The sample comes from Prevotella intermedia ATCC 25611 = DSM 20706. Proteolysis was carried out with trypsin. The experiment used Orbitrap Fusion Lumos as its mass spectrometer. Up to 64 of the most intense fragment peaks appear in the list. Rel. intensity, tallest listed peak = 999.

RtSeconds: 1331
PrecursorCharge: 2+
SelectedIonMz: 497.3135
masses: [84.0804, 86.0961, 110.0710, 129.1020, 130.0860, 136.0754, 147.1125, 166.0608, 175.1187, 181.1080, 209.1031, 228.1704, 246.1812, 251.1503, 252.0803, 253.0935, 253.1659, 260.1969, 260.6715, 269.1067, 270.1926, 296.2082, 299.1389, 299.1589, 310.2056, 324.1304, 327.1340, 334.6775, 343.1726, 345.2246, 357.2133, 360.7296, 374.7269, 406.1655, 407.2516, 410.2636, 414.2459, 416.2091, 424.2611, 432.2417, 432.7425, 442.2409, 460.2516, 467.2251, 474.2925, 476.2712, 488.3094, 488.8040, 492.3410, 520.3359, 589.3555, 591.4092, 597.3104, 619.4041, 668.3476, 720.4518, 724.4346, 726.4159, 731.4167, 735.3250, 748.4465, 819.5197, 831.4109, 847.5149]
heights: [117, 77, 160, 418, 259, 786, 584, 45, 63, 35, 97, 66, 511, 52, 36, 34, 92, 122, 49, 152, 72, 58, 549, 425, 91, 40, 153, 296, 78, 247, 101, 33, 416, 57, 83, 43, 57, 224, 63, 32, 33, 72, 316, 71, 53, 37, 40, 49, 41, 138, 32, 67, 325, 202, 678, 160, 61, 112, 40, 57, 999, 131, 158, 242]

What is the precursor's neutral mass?
The expression (m/z − 1.00728) × 2 evaluates to 992.612 Da.

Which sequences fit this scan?
IRHLVEVK
ID confidence: 0.99
Not ruled out: -

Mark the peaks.
147.1125 y1; 246.1812 y2; 474.2925 y4; 724.4346 y6; 270.1926 b2; 407.2516 b3; 520.3359 b4; 260.6715 b4^2+; 619.4041 b5; 310.2056 b5^2+; 748.4465 b6; 374.7269 b6^2+; 847.5149 b7; 424.2611 b7^2+; 129.1020 y1-18; 130.0860 y1-17; 228.1704 y2-18; 357.2133 y3-18; 253.1659 b2-17; 731.4167 b6-17; 492.3410 a4; 591.4092 a5; 720.4518 a6; 819.5197 a7; 488.3094 p-18^2+; 488.8040 p-17^2+; 84.0804 imm. K-17; 86.0961 imm. L/I; 110.0710 imm. H

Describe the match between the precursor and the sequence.
The error is -0.7 ppm relative to the theoretical m/z of 497.3138.

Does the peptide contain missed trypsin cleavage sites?
1 left uncut: after R2.

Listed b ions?
b2, b3, b4, b5, b6 and b7.